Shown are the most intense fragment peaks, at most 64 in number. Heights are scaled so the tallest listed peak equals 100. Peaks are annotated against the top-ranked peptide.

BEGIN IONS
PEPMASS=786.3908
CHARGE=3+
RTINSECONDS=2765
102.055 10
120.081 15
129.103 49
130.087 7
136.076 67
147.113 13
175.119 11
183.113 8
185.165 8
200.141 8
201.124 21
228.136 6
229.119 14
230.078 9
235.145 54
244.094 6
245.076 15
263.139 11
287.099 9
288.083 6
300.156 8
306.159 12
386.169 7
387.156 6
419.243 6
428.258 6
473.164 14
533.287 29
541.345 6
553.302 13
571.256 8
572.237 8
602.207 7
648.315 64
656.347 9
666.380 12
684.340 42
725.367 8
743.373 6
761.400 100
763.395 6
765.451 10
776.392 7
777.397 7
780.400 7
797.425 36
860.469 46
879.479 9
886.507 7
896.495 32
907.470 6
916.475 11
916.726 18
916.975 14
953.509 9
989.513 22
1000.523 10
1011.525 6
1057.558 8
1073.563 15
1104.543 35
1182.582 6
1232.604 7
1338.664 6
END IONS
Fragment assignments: 175.12: y1 +R, 306.16: y2 +M, 419.24: y3 +I, 533.29: y4 +N, 648.32: y5 +D, 761.40: y6 +I, 860.47: y7 +V, 989.51: y8 +E, 1104.54: y9 +D, 1232.60: y11 +GA, 571.26: b5, 684.34: b6 +I, 797.43: b7 +I, 896.50: b8 +V, 953.51: b9 +G, 1182.58: b12 +GDG, 780.40: b7-NH3, 656.35: a6, 200.14: int(NI-CO), 201.12: int(VE-CO), 228.14: int(NI), 229.12: int(VE), 230.08: int(DN), 244.09: int(EN), 245.08: int(DE), 287.10: int(GGDG), 553.30: int(PVENI), 666.38: int(PVENII), 102.06: E immonium
Assignment: MPVENIIVGGDGADEVIDNIMR (99%)
Theoretical neutral mass: 2356.1403 Da
Precursor error: +4.4 ppm
Backbone bonds with an ion: 16 of 21
Protein: Histidinol-phosphate aminotransferase (hisC, P61003)
Location: 85-106
Neutral mass: 2356.151 Da
Stretches of unproven order: M1-N5, G10-D11

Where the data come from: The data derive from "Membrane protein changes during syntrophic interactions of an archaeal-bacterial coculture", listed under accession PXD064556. Organisms in this study: Nitratidesulfovibrio vulgaris str. Hildenborough and Methanococcus maripaludis S2. Recorded for this sample: treatment: monoculture; material: whole cells; medium: CCMA medium, anaerobic, 37 °C; time: stationary phase. The digesting enzyme was trypsin. Note that the data were acquired on Orbitrap Exploris 480 with HCD fragmentation.